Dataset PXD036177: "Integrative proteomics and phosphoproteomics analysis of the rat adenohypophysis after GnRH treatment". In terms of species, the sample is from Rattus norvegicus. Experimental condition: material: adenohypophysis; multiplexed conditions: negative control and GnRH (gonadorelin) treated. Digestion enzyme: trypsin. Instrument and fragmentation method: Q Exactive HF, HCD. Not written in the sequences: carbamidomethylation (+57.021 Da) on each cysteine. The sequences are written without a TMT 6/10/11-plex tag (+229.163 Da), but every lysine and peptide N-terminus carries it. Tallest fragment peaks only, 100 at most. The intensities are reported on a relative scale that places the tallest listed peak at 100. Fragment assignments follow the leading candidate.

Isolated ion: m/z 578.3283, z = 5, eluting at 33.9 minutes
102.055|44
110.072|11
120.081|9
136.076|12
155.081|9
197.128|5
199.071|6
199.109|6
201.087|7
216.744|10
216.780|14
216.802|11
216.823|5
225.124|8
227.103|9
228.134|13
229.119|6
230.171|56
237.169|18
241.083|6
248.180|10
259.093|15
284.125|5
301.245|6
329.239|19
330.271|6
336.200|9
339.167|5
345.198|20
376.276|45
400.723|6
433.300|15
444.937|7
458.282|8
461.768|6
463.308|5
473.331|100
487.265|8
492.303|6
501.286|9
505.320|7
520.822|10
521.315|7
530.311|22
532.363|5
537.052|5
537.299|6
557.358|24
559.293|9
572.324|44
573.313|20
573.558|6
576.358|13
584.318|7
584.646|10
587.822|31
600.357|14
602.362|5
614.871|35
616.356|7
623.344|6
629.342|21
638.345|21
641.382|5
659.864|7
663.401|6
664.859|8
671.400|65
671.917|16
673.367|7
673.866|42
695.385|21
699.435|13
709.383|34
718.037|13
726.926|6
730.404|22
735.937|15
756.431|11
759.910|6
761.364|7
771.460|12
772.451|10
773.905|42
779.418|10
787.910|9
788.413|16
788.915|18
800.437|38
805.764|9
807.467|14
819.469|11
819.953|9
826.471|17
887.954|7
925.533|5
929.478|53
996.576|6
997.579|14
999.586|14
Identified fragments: y(1) at 376.28, y(2) at 473.33, y(2)^2+ at 237.17, y(3) at 602.36, y(4) at 699.44, y(6)^2+ at 557.36, y(7)^2+ at 614.87, y(8)^2+ at 671.40, y(9)^2+ at 735.94, y(10)^2+ at 771.46, y(15)^3+ at 772.45, b(1) at 345.20, b(2) at 458.28, b(3) at 573.31, b(5)^2+ at 530.31, b(6)^2+ at 587.82, b(7)^2+ at 638.35, b(8)^2+ at 673.87, b(9)^2+ at 709.38, b(10)^2+ at 773.91, b(12)^2+ at 887.95, b(14)^3+ at 730.40, b(16)^3+ at 805.76, y(9)-18^2+ at 726.93, b(7)-18^2+ at 629.34, b(8)-18^2+ at 664.86, internal GP at 155.08, internal PE-28 at 199.11, internal AE at 201.09, internal PE at 227.10, internal LD at 229.12, internal GPE at 284.13, internal KGPE at 641.38, Imm-E at 102.06, whole tag at 230.17
Best candidate: DLDEKDTAAELDKGPEPK
Posterior probability: 99%
Chemical formula: C115[13C]16H215N25[15N]4O42 | Mass error: +1.9 ppm | Matched intensity: 52% | Backbone bonds with an ion: 15 of 17 | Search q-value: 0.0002